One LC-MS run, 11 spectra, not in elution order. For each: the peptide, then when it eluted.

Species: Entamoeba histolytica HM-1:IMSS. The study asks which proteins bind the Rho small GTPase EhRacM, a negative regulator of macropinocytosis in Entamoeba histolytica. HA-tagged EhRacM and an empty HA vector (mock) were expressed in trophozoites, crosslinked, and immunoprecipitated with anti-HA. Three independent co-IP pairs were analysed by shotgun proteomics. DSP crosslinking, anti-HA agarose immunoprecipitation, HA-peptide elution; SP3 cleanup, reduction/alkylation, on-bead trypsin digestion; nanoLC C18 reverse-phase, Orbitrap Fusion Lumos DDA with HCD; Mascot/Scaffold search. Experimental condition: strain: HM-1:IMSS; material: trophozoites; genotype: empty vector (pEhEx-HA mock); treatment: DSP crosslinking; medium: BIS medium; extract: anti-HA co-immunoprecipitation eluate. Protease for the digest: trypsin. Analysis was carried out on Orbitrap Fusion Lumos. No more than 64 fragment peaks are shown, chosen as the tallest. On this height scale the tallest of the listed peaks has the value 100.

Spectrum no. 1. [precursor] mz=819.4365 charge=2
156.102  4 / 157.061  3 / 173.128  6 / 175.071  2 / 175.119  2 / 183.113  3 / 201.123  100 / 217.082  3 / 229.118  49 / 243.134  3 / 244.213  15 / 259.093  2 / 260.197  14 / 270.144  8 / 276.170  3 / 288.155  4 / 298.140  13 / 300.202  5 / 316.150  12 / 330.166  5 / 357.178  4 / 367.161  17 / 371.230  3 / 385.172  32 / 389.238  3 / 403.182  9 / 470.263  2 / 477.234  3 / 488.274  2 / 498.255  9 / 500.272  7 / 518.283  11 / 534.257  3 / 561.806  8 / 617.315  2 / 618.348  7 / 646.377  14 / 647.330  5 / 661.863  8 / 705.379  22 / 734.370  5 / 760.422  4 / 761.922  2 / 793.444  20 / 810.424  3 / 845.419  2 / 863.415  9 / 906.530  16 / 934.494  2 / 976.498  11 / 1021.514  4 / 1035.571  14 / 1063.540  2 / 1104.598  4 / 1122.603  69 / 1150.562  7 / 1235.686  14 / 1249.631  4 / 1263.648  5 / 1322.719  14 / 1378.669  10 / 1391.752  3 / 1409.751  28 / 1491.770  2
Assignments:
mz,ion
260.197,y2 +IK
389.238,y3 +E
518.283,y4 +E
646.377,y5 +K
793.444,y6 +F
906.530,y7 +L
1035.571,y8 +E
1122.603,y9 +S
561.806,y9++
1235.686,y10 +I
618.348,y10++
1322.719,y11 +S
661.863,y11++
1409.751,y12 +S
705.379,y12++
761.922,y13++ +I
229.118,b2 +DI
316.150,b3 +S
403.182,b4 +S
845.419,b8
1249.631,b11 +FKE
1378.669,b12 +E
371.230,y3-H2O
500.272,y4-H2O
1104.598,y9-H2O
1391.752,y12-H2O
298.140,b3-H2O
385.172,b4-H2O
498.255,b5-H2O
201.123,a2
288.155,a3
810.424,p-H2O++
157.061,internal-SS-H2O
175.071,internal-SS
217.082,internal-SE
243.134,internal-EL
259.093,internal-EE
276.170,internal-FK
330.166,internal-ISE
477.234,internal-SELF
534.257,internal-FKEE
Match: DISSISELFKEEIK
Est. probability: 99%
Elution time: 79.6 minutes

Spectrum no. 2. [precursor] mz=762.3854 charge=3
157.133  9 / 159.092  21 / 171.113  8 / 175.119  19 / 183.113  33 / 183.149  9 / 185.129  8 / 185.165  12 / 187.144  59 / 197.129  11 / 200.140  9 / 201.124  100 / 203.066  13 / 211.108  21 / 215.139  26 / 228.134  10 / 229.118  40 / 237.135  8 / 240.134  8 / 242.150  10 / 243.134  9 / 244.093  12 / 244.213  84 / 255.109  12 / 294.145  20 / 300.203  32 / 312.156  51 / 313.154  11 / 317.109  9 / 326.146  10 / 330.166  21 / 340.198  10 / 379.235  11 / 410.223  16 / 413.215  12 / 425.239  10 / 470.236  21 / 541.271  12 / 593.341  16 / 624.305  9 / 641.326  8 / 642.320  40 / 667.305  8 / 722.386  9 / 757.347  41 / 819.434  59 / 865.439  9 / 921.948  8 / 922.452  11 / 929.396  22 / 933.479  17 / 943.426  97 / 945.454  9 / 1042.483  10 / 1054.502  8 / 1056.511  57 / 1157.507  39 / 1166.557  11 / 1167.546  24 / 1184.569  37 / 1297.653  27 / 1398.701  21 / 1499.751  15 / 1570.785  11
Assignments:
mz,ion
413.215,y3 +HEK
470.236,y4 +G
541.271,y5 +A
642.320,y6 +T
757.347,y7 +D
943.426,y8 +W
1056.511,y9 +I
1184.569,y10 +Q
1297.653,y11 +L
1398.701,y12 +T
1499.751,y13 +T
1570.785,y14 +A
921.948,y17++ +NGT
229.118,b2 +EV
330.166,b3 +T
624.305,y6-H2O
313.154,y6-NH3++
1166.557,y10-H2O
1167.546,y10-NH3
211.108,b2-H2O
312.156,b3-H2O
425.239,b4-H2O
201.124,a2
187.144,internal-TI-CO
197.129,internal-TI-H2O
200.140,internal-IN-CO
215.139,internal-TI
228.134,internal-IN
242.150,internal-LQ
159.092,immonium W
922.452,y17++ isotope
Match: EVTINGTATTLQIWDTAGHEK
Est. probability: 99%
Elution time: 68.1 minutes

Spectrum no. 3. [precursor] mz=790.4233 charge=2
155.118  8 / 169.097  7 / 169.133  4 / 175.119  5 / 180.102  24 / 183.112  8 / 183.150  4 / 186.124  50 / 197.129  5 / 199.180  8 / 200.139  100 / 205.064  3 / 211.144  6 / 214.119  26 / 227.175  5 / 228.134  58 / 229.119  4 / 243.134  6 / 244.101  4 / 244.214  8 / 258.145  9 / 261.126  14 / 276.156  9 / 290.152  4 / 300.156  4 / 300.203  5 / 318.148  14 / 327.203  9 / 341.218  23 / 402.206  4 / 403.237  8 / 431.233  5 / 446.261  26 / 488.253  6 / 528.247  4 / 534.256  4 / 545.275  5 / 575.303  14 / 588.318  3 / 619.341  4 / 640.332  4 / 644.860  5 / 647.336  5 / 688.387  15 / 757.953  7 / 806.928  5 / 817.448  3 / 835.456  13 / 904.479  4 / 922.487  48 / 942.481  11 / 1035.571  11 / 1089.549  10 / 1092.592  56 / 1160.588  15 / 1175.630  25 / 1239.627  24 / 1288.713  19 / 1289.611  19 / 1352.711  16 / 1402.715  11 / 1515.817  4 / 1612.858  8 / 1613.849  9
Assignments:
mz,ion
276.156,y2 +EK
446.261,y4 +GI
575.303,y5 +E
688.387,y6 +L
835.456,y7 +F
922.487,y8 +S
1035.571,y9 +I
1092.592,y10 +G
1239.627,y11 +M(ox)
1352.711,y12 +L
228.134,b2 +NI
341.218,b3 +L
488.253,b4 +M(ox)
545.275,b5 +G
258.145,y2-H2O
817.448,y7-H2O
904.479,y8-H2O
1175.630,y11-CH4SO
1288.713,y12-CH4SO
528.247,b5-NH3
200.139,a2
199.180,internal-IL-CO
205.064,internal-M(ox)G
227.175,internal-IL
243.134,internal-LE
261.126,internal-LM(ox)
300.156,internal-LEG
318.148,internal-LM(ox)G
431.233,internal-ILM(ox)G
Match: NILM(ox)GISFLEGIEK
Est. probability: 99%
Elution time: 86.2 minutes

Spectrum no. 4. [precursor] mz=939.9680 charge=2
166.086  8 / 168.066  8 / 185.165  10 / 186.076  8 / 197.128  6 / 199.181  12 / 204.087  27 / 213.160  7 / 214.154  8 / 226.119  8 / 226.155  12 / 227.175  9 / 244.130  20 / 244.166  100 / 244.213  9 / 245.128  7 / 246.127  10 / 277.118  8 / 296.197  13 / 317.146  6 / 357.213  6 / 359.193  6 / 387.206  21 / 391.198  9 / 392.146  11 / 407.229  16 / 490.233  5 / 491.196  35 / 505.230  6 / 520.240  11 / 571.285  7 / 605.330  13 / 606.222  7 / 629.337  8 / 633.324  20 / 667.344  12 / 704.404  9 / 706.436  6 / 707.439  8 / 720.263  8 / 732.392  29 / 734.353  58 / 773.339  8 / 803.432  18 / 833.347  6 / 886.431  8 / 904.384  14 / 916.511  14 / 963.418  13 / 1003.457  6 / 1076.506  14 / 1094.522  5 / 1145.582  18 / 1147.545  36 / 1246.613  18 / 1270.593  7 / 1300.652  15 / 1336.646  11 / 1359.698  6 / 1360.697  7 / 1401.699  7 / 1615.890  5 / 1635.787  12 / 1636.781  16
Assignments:
mz,ion
244.166,y2 +PK
359.193,y3 +D
490.233,y4 +M
734.353,y6 +PF
963.418,y8 +ND
1076.506,y9 +I
1147.545,y10 +A
1246.613,y11 +V
1359.698,y12 +L
244.130,b2 +KD
391.198,b3 +F
520.240,b4 +E
633.324,b5 +L
732.392,b6 +V
803.432,b7 +A
916.511,b8 +I
1145.582,b10 +ND
226.155,y2-H2O
226.119,b2-H2O
605.330,a5
185.165,internal-LV-CO
213.160,internal-LV
245.128,internal-PF
277.118,internal-FE
392.146,internal-DFE
491.196,internal-DPFM
505.230,internal-DFEL
1360.697,y12 isotope
Match: KDFELVAINDPFMDPK
Est. probability: 99%
Likely also present: LIC(cam)IPTTSGTGSEVTPFAVISDHETGK [z=3] - b2 227.175, b3 387.206, y5 571.285, y7 773.339, y8 886.431, y12 1300.652, y13 1401.699
Elution time: 75.1 minutes

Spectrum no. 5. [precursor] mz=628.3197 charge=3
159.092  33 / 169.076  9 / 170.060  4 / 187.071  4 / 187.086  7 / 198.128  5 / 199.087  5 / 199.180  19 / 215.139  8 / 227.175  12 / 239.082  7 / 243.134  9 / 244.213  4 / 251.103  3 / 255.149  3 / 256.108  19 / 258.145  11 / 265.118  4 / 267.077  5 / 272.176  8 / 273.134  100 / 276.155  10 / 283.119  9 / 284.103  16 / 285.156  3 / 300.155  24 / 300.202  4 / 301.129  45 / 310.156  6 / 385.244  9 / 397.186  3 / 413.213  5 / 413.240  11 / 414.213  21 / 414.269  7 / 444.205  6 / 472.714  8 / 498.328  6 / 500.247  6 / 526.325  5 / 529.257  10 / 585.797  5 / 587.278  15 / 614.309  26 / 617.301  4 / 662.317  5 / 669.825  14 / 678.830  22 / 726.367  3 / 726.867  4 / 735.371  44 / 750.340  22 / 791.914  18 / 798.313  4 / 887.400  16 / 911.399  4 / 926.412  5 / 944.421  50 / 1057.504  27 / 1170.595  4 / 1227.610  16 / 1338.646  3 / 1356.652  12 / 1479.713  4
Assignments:
mz,ion
276.155,y2 +EK
413.213,y3 +H
500.247,y4 +S
587.278,y5 +S
750.340,y6 +Y
887.400,y7 +H
444.205,y7++
944.421,y8 +G
472.714,y8++
1057.504,y9 +L
529.257,y9++
1170.595,y10 +L
585.797,y10++
1227.610,y11 +G
614.309,y11++
1356.652,y12 +E
678.830,y12++
735.371,y13++ +L
791.914,y14++ +I
301.129,b2 +NW
414.213,b3 +I
258.145,y2-H2O
926.412,y8-H2O
1338.646,y12-H2O
669.825,y12-H2O++
726.367,y13-H2O++
283.119,b2-H2O
284.103,b2-NH3
397.186,b3-NH3
726.867,b13-H2O++
273.134,a2
187.071,internal-EG
199.180,internal-IL-CO
215.139,internal-LE-CO
227.175,internal-IL
243.134,internal-LE
251.103,internal-YS
300.155,internal-LEG
413.240,internal-ILEG
159.092,immonium W
Match: NWILEGLLGHYSSHEK
Est. probability: 99%
Elution time: 75.2 minutes

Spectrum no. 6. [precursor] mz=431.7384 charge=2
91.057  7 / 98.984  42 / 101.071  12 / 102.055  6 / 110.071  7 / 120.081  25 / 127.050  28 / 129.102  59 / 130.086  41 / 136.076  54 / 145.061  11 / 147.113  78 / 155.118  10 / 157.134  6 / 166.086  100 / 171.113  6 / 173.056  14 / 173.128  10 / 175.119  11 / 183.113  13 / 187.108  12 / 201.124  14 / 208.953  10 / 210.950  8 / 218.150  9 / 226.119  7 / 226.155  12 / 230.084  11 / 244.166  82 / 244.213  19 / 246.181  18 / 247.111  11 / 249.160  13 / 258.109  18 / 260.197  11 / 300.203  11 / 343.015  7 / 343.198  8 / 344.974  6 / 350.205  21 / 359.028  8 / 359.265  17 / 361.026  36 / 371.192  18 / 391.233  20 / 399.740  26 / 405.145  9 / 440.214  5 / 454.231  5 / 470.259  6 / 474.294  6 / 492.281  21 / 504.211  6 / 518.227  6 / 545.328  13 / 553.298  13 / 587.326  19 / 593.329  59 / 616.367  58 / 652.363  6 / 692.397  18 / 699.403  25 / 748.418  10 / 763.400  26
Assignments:
mz,ion
147.113,y1 +K
246.181,y2 +V
359.265,y3 +L
474.294,y4 +D
545.328,y5 +A
616.367,y6 +A
763.400,y7 +M(ox)
247.111,b2 +VM(ox)
504.211,b5 +AAD
129.102,y1-H2O
130.086,y1-NH3
699.403,y7-CH4SO
183.113,b2-CH4SO
440.214,b5-CH4SO
553.298,b6-CH4SO
652.363,b7-CH4SO
399.740,p-CH4SO++
258.109,internal-AAD
371.192,internal-AADL
405.145,internal-M(ox)AAD
Match: VM(ox)AADLVK
Est. probability: 99%
Likely also present: GDVTTFPK [z=2] - b2 173.056, y2 244.166, y3 391.233, y4 492.281, y5 593.329, y6 692.397
Elution time: 37.9 minutes

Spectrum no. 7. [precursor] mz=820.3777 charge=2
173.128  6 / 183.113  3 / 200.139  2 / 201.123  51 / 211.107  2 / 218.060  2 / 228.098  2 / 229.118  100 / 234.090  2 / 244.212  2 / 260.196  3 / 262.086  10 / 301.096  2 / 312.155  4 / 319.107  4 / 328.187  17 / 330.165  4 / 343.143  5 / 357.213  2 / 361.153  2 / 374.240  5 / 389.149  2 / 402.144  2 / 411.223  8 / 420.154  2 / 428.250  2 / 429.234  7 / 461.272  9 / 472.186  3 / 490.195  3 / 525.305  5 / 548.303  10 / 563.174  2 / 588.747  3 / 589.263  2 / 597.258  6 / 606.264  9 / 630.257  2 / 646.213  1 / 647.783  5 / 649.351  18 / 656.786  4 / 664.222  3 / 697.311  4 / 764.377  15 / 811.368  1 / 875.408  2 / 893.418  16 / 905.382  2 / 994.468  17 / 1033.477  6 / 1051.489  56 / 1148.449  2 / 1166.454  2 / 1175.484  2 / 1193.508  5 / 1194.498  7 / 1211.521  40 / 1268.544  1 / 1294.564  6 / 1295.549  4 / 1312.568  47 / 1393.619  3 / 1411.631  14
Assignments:
mz,ion
260.196,y2 +IK
374.240,y3 +N
461.272,y4 +S
548.303,y5 +S
649.351,y6 +T
764.377,y7 +D
893.418,y8 +E
994.468,y9 +T
1051.489,y10 +G
1211.521,y11 +C(cam)
606.264,y11++
1312.568,y12 +T
656.786,y12++
1411.631,y13 +V
229.118,b2 +VE
328.187,b3 +V
429.234,b4 +T
589.263,b5 +C(cam)
357.213,y3-NH3
875.408,y8-H2O
1033.477,y10-H2O
1193.508,y11-H2O
1194.498,y11-NH3
597.258,y11-H2O++
1294.564,y12-H2O
1295.549,y12-NH3
647.783,y12-H2O++
1393.619,y13-H2O
697.311,y13-H2O++
211.107,b2-H2O
411.223,b4-H2O
201.123,a2
811.368,p-H2O++
218.060,internal-C(cam)G
234.090,internal-TC(cam)-CO
262.086,internal-TC(cam)
301.096,internal-TC(cam)G-H2O
312.155,internal-EVT-H2O
319.107,internal-TC(cam)G
330.165,internal-EVT
343.143,internal-VTC(cam)-H2O
361.153,internal-VTC(cam)
420.154,internal-TC(cam)GT
490.195,internal-EVTC(cam)
Match: VEVTC(cam)GTEDTSSNIK
Est. probability: 99%
Elution time: 35.3 minutes

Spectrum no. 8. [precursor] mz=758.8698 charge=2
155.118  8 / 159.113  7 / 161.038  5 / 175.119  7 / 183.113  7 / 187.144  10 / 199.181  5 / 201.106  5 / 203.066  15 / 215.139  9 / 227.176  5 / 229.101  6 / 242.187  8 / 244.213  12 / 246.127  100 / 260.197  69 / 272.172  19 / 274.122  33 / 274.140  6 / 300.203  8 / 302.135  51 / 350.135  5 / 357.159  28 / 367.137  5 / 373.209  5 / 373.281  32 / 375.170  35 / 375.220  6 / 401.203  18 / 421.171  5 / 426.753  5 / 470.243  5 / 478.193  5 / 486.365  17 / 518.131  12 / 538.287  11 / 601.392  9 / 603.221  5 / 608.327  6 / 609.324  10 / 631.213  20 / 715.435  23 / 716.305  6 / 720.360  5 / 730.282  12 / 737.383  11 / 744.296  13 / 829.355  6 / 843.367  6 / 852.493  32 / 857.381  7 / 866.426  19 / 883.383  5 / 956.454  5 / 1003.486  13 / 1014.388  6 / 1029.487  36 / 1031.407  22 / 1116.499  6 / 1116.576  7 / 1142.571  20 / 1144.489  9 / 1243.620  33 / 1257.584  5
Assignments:
mz,ion
260.197,y2 +IK
375.220,y3 +D
538.287,y4 +Y
609.324,y5 +A
737.383,y6 +Q
866.426,y7 +E
1029.487,y8 +Y
1142.571,y9 +L
1243.620,y10 +T
274.122,b2 +C(cam)L
375.170,b3 +T
242.187,y2-H2O
720.360,y6-NH3
357.159,b3-H2O
470.243,b4-H2O
246.127,a2
187.144,internal-LT-CO
215.139,internal-LT
350.135,internal-AYD
421.171,internal-YEQ
478.193,internal-QAYD
Match: C(cam)LTLYEQAYDIK
Est. probability: 99%
Elution time: 64.3 minutes

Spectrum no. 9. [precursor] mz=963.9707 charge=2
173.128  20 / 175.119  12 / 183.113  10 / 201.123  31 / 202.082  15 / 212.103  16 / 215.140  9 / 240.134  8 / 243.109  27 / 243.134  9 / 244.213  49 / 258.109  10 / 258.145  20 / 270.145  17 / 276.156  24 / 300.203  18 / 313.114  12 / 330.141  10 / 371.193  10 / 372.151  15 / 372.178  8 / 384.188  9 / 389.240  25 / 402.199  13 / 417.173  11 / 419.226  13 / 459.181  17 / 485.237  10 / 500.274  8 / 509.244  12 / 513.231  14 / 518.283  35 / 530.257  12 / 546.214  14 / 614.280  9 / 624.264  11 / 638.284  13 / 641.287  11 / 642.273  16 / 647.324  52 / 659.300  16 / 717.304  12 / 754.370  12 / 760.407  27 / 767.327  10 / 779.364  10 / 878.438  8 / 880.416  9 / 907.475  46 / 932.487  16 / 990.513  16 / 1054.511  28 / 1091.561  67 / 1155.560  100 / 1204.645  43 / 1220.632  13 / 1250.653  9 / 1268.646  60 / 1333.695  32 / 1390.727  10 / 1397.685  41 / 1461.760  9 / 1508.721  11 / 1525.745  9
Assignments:
mz,ion
276.156,y2 +EK
389.240,y3 +L
518.283,y4 +E
647.324,y5 +E
760.407,y6 +I
907.475,y7 +F
1054.511,y8 +M(ox)
1155.560,y9 +T
1268.646,y10 +I
1397.685,y11 +E
1525.745,y12 +Q
201.123,b2 +LS
402.199,b4 +SN
530.257,b5 +Q
659.300,b6 +E
258.145,y2-H2O
500.274,y4-H2O
990.513,y8-CH4SO
1091.561,y9-CH4SO
1204.645,y10-CH4SO
1333.695,y11-CH4SO
1508.721,y12-NH3
183.113,b2-H2O
270.145,b3-H2O
384.188,b4-H2O
513.231,b5-NH3
641.287,b6-H2O
642.273,b6-NH3
754.370,b7-H2O
173.128,a2
202.082,internal-SN
215.140,internal-IT
243.109,internal-NQ
243.134,internal-EI
258.109,internal-QE
330.141,internal-SNQ
371.193,internal-QEI
372.151,internal-NQE
372.178,internal-IEE
417.173,internal-SSNQ
459.181,internal-SNQE
485.237,internal-NQEI
509.244,internal-ITM(ox)F
Match: LSSNQEITM(ox)FIEELEK
Est. probability: 99%
Elution time: 87.5 minutes

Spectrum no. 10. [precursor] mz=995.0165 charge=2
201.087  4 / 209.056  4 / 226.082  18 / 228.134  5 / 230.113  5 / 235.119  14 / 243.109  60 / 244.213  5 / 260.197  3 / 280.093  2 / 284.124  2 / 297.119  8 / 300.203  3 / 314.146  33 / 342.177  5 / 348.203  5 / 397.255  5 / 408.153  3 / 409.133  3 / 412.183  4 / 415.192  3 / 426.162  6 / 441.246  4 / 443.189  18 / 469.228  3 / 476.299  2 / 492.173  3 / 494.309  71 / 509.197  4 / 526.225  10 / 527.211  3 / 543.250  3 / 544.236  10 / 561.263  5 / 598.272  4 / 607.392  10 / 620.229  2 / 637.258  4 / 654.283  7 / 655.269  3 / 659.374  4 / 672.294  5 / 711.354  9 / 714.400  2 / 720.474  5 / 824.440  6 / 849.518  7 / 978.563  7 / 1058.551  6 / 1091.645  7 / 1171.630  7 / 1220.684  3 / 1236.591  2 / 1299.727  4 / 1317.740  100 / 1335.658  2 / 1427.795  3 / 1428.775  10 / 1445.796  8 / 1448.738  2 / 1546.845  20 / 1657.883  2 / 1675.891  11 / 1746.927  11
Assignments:
mz,ion
260.197,y2 +IK
397.255,y3 +H
494.309,y4 +P
607.392,y5 +L
720.474,y6 +L
849.518,y7 +E
978.563,y8 +E
1091.645,y9 +L
1220.684,y10 +E
1317.740,y11 +P
659.374,y11++
1445.796,y12 +Q
1546.845,y13 +T
1675.891,y14 +E
1746.927,y15 +A
243.109,b2 +NQ
314.146,b3 +A
443.189,b4 +E
544.236,b5 +T
672.294,b6 +Q
476.299,y4-H2O
1299.727,y11-H2O
1427.795,y12-H2O
1428.775,y12-NH3
714.400,y12-H2O++
1657.883,y14-H2O
226.082,b2-NH3
297.119,b3-NH3
426.162,b4-NH3
526.225,b5-H2O
527.211,b5-NH3
654.283,b6-H2O
655.269,b6-NH3
415.192,a4
201.087,internal-AE
230.113,internal-TQ
235.119,internal-PH
348.203,internal-LPH
469.228,internal-PELE
598.272,internal-PELEE
711.354,internal-PELEEL
Match: NQAETQPELEELLPHIK
Est. probability: 99%
Elution time: 72.0 minutes

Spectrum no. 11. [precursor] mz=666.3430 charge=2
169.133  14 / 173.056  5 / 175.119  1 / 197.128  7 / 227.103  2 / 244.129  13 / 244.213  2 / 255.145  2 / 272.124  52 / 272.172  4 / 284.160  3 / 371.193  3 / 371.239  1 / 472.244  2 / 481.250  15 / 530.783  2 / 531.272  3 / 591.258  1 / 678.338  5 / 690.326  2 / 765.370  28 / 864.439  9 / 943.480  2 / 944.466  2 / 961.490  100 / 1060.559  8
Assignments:
mz,ion
175.119,y1 +R
272.172,y2 +P
371.239,y3 +V
531.272,y4 +C(cam)
678.338,y5 +F
765.370,y6 +S
864.439,y7 +V
961.490,y8 +P
481.250,y8++
1060.559,y9 +V
530.783,y9++
173.056,b2 +DG
272.124,b3 +V
371.193,b4 +V
255.145,y2-NH3
943.480,y8-H2O
944.466,y8-NH3
472.244,y8-H2O++
244.129,a3
169.133,internal-VP-CO
197.128,internal-VP
284.160,internal-PVS
591.258,internal-PVSFC(cam)
690.326,internal-PVSFC(cam)V
Match: DGVVPVSFC(cam)VPR
Est. probability: 99%
Elution time: 69.0 minutes